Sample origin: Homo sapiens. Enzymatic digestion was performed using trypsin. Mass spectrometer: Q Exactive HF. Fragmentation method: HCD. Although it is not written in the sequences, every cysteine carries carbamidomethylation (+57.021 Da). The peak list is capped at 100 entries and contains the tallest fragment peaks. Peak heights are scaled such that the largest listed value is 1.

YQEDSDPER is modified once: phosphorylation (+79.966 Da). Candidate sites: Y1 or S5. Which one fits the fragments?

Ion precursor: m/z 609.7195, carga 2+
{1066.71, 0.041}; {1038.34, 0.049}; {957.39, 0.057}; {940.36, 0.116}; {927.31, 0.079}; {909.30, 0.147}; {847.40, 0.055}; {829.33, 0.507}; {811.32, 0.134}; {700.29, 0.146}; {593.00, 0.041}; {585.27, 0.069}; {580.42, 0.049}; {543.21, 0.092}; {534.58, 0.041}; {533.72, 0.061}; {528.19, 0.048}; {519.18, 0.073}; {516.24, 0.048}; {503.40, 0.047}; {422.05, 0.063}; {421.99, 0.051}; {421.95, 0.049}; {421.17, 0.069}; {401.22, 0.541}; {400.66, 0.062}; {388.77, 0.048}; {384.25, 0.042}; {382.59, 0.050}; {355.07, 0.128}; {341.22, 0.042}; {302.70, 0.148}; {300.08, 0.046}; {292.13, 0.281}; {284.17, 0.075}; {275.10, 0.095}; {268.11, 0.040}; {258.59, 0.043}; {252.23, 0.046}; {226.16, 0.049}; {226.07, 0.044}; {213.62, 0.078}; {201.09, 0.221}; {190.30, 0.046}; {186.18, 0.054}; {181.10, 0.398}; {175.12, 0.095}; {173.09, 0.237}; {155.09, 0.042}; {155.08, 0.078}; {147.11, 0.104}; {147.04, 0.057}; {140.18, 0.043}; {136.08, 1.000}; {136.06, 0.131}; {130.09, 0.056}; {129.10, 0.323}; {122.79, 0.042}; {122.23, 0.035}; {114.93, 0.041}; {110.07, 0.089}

The site that agrees with b2 at 292.13, b3 at 421.17 and y7 at 927.31 is S5 and not Y1. The site is S5: YQEDS(+79.97)DPER.

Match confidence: 99%
Peak annotations:
- 136.08: immonium Y
- 175.12: y1
- 275.10: b2-NH3
- 292.13: b2
- 401.22: y3
- 421.17: b3
- 516.24: y4
- 519.18: y8-H2O²⁺
- 528.19: y8²⁺
- 585.27: y5-H3PO4
- 700.29: y6-H3PO4
- 829.33: y7-H3PO4
- 909.30: y7-H2O
- 927.31: y7
- 957.39: y8-H3PO4
- 1038.34: y8-NH3